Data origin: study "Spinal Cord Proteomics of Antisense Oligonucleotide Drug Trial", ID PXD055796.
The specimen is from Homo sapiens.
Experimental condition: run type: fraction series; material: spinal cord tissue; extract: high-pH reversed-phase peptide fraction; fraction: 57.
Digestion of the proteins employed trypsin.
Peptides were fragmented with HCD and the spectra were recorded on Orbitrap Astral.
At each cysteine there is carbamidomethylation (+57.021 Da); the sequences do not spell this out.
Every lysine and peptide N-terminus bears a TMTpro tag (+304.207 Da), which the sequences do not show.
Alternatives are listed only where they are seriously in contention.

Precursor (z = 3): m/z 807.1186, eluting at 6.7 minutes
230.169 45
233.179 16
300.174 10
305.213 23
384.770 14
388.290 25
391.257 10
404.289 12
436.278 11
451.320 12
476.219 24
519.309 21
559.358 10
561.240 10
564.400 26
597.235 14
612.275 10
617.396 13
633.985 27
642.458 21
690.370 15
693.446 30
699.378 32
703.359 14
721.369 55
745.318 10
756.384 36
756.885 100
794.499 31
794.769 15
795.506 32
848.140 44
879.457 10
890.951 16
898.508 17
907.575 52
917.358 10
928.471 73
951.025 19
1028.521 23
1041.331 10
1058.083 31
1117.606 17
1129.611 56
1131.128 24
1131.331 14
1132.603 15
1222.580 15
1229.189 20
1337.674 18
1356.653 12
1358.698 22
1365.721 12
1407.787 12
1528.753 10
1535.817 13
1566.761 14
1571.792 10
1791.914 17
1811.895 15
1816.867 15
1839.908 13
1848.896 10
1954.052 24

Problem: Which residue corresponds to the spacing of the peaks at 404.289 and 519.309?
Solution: That is a gap of 115.020, so it matches aspartate (D) (residue mass 115.027).

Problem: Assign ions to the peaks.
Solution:
451.320: y1+ +K
564.400: y2+ +L
693.446: y3+ +E
794.499: y4+ +T
907.575: y5+ +I
951.025: y11++
404.289: b1+ +V
519.309: b2+ +D
721.369: b4+ +SD
699.378: b7++ +KED
756.885: b8++ +D
928.471: b11++ +ITE
898.508: y10-H2O++
703.359: b4-H2O+
690.370: b7-H2O++
305.213: whole tag
795.506: y4+ iso1

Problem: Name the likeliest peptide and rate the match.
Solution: {"VDSDKEDDITELK": "very strong, 99%"}

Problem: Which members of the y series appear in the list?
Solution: y1, y2, y3, y4, y5 and y11.